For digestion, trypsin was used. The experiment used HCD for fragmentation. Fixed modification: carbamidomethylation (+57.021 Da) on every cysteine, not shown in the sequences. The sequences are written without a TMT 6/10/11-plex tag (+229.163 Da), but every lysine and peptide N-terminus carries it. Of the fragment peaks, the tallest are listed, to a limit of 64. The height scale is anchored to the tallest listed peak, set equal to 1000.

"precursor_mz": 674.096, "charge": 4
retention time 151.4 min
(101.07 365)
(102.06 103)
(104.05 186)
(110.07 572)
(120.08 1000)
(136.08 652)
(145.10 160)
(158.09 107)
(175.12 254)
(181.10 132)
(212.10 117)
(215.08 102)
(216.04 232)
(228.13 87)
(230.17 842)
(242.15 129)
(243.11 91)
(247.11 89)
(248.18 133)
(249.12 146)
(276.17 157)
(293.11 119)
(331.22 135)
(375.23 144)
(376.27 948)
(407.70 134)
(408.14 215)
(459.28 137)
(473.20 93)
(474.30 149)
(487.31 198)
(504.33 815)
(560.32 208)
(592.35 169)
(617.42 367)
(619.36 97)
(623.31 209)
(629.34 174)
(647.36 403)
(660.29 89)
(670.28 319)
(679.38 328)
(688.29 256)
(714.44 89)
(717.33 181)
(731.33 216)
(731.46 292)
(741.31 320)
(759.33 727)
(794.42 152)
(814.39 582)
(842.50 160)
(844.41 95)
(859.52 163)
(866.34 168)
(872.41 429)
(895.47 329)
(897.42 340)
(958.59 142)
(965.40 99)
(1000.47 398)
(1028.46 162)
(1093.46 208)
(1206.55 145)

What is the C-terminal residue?
Lysine, written K.

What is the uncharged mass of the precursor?
In daltons, 2692.355, from (m/z − 1.00728) × 4.

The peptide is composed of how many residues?
A total of 20 residues.

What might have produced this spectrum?
- Y[Phospho]AGSALQYEDVGTAVQNLQK (confidence 99%)

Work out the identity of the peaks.
mz,ion
101.07,Q immonium
102.06,E immonium
136.08,Y immonium
216.04,Y(ph) immonium
230.17,whole tag
376.27,y1
408.14,internal-YED
473.20,b1
487.31,y2-NH3
504.33,y2
617.42,y3
660.29,a4
670.28,b4-H2O
688.29,b4
714.44,y4-NH3
731.33,a5
731.46,y4
741.31,b5-H2O
759.33,b5
842.50,y5-NH3
844.41,a6
859.52,y5
872.41,b6
958.59,y6
1000.47,b7

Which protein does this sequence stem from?
Vacuolar protein sorting-associated protein VTA1 homolog (Vta1, Q9CR26), residues 280 to 299.

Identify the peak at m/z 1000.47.
The m/z 1000.47 peak is b7, meaning the first 7 residues (YAGSALQ), charge 1+.

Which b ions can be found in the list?
b1, b4, b5, b6 and b7.